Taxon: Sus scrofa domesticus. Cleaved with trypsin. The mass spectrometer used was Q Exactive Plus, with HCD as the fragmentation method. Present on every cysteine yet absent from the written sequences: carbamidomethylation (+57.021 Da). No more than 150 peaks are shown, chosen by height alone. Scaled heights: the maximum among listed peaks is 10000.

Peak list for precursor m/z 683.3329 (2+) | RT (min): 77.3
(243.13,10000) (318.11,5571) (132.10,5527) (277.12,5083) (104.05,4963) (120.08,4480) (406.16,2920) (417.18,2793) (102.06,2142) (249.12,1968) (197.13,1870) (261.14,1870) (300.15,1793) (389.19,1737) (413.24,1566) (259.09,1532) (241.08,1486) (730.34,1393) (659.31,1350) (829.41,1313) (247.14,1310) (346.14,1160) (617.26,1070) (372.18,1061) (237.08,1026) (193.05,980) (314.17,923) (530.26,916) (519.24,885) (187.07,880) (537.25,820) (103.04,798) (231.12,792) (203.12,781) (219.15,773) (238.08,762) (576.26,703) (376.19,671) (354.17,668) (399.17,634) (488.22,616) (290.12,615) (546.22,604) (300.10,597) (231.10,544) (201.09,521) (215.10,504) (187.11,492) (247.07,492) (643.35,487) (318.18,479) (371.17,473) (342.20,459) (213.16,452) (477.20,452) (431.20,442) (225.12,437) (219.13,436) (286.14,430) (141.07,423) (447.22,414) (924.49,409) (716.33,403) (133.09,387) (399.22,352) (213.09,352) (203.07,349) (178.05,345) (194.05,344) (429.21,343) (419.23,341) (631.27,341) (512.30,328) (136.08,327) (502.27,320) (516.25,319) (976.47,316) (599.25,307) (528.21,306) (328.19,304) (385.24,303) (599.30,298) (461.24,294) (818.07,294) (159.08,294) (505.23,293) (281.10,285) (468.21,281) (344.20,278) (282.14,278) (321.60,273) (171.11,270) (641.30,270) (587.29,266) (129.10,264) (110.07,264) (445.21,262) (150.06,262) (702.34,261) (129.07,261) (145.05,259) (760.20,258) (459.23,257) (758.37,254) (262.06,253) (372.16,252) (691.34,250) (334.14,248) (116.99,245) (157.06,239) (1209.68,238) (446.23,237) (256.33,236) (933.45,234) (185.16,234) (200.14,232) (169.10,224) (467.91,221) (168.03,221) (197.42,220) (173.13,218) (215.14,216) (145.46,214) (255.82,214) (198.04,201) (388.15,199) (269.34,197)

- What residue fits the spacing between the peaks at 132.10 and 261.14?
  The gap amounts to 129.04; the matching residue is glutamate (E) at residue mass 129.04.

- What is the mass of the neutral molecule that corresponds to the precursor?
  1364.651 Da, calculated as (m/z − 1.00728) × 2.

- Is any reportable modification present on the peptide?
  The answer is no.

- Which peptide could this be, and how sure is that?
  ADMVIEAVFEEL
Conf.: 0.99

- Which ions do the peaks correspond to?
    132.10 y1
  261.14 y2
  537.25 y4
  187.07 b2
  318.11 b3
  417.18 b4
  530.26 b5
  659.31 b6
  730.34 b7
  829.41 b8
  243.13 y2-H2O
  372.18 y3-H2O
  519.24 y4-H2O
  300.10 b3-H2O
  399.17 b4-H2O
  641.30 b6-H2O
  159.08 a2
  290.12 a3
  389.19 a4
  502.27 a5
  171.11 int. AV
  185.16 int. VI-CO
  201.09 int. EA
  203.12 int. MV-CO
  213.16 int. VI
  219.15 int. VF-CO
  231.10 int. EE-CO
  231.12 int. MV
  241.08 int. EE-H2O
  247.07 int. DM
  247.14 int. VF
  249.12 int. FE-CO
  259.09 int. EE
  277.12 int. FE
  282.14 int. EAV-H2O
  300.15 int. EAV
  314.17 int. IEA
  318.18 int. AVF
  342.20 int. VIE
  344.20 int. MVI
  346.14 int. DMV
  376.19 int. VFE
  388.15 int. FEE-H2O
  406.16 int. FEE
  413.24 int. VIEA
  447.22 int. EAVF
  459.23 int. DMVI
  505.23 int. VFEE
  102.06 E immonium
  104.05 M immonium
  120.08 F immonium

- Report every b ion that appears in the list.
  b2, b3, b4, b5, b6, b7 and b8.